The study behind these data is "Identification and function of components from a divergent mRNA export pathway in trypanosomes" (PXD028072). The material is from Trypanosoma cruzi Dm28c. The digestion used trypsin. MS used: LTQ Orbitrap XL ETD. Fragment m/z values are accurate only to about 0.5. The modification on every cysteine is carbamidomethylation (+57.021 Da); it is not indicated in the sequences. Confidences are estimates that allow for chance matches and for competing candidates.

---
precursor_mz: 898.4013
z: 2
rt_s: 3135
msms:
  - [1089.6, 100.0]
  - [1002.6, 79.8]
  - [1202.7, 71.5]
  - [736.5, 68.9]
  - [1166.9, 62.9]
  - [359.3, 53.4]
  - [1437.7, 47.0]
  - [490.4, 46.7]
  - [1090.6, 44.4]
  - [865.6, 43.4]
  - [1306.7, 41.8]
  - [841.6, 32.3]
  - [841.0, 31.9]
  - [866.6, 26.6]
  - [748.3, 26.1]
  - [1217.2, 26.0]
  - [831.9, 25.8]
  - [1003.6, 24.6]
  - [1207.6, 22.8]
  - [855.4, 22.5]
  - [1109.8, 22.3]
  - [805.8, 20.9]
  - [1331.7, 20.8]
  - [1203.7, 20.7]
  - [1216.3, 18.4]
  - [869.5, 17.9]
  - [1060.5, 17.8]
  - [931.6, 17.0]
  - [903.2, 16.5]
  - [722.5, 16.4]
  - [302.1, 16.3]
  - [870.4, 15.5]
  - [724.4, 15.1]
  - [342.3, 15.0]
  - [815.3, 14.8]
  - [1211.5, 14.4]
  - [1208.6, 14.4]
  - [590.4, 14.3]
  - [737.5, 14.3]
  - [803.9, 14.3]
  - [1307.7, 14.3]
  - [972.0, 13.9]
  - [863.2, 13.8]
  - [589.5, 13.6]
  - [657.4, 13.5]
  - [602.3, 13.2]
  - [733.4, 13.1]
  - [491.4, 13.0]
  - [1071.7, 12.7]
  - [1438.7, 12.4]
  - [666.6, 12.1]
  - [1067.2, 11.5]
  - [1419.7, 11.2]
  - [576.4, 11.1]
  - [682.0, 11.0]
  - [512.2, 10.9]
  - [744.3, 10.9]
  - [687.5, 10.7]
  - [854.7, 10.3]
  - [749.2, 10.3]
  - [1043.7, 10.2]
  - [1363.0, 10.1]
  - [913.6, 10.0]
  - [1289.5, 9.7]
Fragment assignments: 1089.6 y9+; 1002.6 y8+; 1202.7 y10+; 736.5 y6+; 359.3 y3+; 1437.7 b12+; 490.4 y4+; 1090.6 y9+ isotope; 865.6 y7+; 1306.7 b11+; 841.0 y14++; 866.6 y7+ isotope; 1003.6 y8+ isotope; 1207.6 b10+; 1331.7 y11+; 1203.7 y10+ isotope; 1060.5 b9+; 931.6 b8+; 302.1 b3+; 342.3 y3-NH3+; 1208.6 b10+ isotope; 737.5 y6+ isotope; 1307.7 b11+ isotope; 589.5 y5+; 491.4 y4+ isotope; 1438.7 b12+ isotope; 666.6 y11++; 1419.7 b12-H2O+; 913.6 b8-H2O+
Best hit: N(deam)GEYELSHEFVMPSR
Probability correct: 0.98
Modifications: deamidation on N1 | Precursor mass error: -0.1 ppm | Explained intensity: 61% | Organism: Trypanosoma cruzi | Precursor neutral mass: 1794.788 Da | Order taken from the database: G2-E3, P13-R15